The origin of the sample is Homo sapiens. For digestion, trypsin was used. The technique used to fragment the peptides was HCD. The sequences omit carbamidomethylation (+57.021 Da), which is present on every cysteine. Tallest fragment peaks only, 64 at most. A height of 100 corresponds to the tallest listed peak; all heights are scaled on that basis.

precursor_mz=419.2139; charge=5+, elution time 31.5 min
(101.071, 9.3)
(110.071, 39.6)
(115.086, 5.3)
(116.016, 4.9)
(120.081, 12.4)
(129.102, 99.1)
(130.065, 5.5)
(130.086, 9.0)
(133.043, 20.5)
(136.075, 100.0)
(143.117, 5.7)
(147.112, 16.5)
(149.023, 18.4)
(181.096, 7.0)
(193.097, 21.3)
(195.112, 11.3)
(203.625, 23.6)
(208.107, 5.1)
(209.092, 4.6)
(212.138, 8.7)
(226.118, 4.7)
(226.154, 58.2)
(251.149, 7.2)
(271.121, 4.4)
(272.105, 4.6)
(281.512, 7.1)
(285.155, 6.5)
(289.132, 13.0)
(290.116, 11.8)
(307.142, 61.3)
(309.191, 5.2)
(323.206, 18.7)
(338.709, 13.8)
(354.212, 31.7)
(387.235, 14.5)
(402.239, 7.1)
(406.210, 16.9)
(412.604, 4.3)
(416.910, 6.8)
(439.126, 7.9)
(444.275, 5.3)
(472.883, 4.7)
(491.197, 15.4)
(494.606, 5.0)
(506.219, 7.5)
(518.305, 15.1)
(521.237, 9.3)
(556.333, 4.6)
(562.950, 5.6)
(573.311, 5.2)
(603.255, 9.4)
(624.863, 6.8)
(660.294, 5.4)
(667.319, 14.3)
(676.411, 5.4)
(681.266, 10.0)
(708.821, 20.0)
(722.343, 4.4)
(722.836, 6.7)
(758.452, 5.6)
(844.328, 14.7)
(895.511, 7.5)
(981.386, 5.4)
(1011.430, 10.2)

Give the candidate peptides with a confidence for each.
PKQPPKPPQIHYCDVCK
Probability correct: 99%

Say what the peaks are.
[(147.112, "y(1)"), (307.142, "y(2)"), (406.210, "y(3)"), (521.237, "y(4)"), (681.266, "y(5)"), (844.328, "y(6)"), (981.386, "y(7)"), (491.197, "y(7)²⁺"), (660.294, "y(10)²⁺"), (708.821, "y(11)²⁺"), (472.883, "y(11)³⁺"), (226.154, "b(2)"), (354.212, "b(3)"), (676.411, "b(6)"), (338.709, "b(6)²⁺"), (387.235, "b(7)²⁺"), (556.333, "b(10)²⁺"), (624.863, "b(11)²⁺"), (416.910, "b(11)³⁺"), (562.950, "b(14)³⁺"), (129.102, "y(1)-H2O"), (130.086, "y(1)-NH3"), (289.132, "y(2)-H2O"), (290.116, "y(2)-NH3"), (603.255, "y(9)-NH3²⁺"), (195.112, "internal-PP"), (226.118, "internal-QP"), (251.149, "internal-IH"), (323.206, "internal-PPK"), (439.126, "internal-YCD"), (573.311, "internal-PPQIH"), (101.071, "imm. Q"), (110.071, "imm. H"), (133.043, "imm. C(cam)"), (136.075, "imm. Y")]

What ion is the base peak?
The signal at m/z 136.075 corresponds to imm. Y, namely the immonium ion of tyrosine.